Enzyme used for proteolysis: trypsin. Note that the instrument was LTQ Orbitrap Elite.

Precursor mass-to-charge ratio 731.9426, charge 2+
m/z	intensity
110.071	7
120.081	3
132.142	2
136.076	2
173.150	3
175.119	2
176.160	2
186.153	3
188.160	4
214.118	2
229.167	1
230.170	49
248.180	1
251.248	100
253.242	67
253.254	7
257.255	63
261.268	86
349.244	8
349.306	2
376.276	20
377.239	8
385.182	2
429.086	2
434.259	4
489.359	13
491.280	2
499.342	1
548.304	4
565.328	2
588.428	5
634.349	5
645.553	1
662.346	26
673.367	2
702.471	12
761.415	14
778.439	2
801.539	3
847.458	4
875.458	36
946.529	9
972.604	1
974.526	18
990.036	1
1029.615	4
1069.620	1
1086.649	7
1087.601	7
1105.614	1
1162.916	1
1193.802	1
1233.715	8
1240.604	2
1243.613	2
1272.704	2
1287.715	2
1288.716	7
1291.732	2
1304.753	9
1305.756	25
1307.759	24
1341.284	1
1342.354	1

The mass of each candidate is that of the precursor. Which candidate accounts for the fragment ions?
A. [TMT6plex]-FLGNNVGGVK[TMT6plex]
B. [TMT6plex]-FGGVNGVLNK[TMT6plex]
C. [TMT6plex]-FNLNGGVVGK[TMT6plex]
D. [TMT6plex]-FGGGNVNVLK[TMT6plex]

Answer: D
Ion matches (b and y): 4 for A, 10 for B, 6 for C and 16 for D.

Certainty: confident, 99%
Fragment annotation: Imm-F = 120.081 | intact tag = 230.170 | a(1) = 349.244 | y(1) = 376.276 | b(1) = 377.239 | GNVN internal = 385.182 | b(2) = 434.259 | y(2) = 489.359 | b(3) = 491.280 | b(4) = 548.304 | y(3) = 588.428 | a(5) = 634.349 | b(5) = 662.346 | y(4) = 702.471 | b(6) = 761.415 | y(5) = 801.539 | a(7) = 847.458 | b(7) = 875.458 | a(8) = 946.529 | y(7) = 972.604 | b(8) = 974.526 | y(9) = 1086.649 | b(9) = 1087.601